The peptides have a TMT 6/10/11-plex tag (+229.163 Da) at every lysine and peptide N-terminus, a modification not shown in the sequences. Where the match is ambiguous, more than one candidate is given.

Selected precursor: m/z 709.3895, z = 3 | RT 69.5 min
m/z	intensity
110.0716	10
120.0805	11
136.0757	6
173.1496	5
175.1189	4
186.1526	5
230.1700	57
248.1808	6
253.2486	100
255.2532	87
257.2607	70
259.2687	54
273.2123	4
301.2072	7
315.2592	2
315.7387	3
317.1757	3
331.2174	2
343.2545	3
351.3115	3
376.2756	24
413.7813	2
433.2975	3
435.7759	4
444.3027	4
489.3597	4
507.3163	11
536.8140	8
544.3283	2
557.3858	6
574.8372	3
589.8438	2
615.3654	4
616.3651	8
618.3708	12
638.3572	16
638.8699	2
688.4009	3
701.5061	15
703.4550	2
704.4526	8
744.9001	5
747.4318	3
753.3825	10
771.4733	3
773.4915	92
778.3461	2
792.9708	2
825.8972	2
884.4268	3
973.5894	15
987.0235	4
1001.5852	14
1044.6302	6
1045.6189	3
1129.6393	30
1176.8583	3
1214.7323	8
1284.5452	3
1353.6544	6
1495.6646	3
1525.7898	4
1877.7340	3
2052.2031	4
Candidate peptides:
- AKDPMAGIMDMMK: almost certain
Molecular formula: C83[13C]12H163N18[15N]3O24S4 | Error: +4.2 ppm | Cleavages seen: 11 of 12 | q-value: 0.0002 | Protein's organism: Pisum sativum | Neutral mass: 2125.147 Da
Peak identities:
ion	m/z
y1+	376.28
y2+	507.32
y3+	638.36
y4+	753.38
y5+	884.43
y10+	1353.65
b1+	301.21
b3+	773.49
b4++	435.78
b5+	1001.59
b6++	536.81
b7+	1129.64
b10++	744.90
a1+	273.21
a5+	973.59
cleaved tag	230.17

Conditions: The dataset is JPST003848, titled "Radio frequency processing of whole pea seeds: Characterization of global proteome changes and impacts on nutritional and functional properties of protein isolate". Sampled organism(s): Lathyrus oleraceus subsp. oleraceus. Experimental condition: material: seed protein isolate. Proteolysis: trypsin. The spectra were recorded on Q Exactive.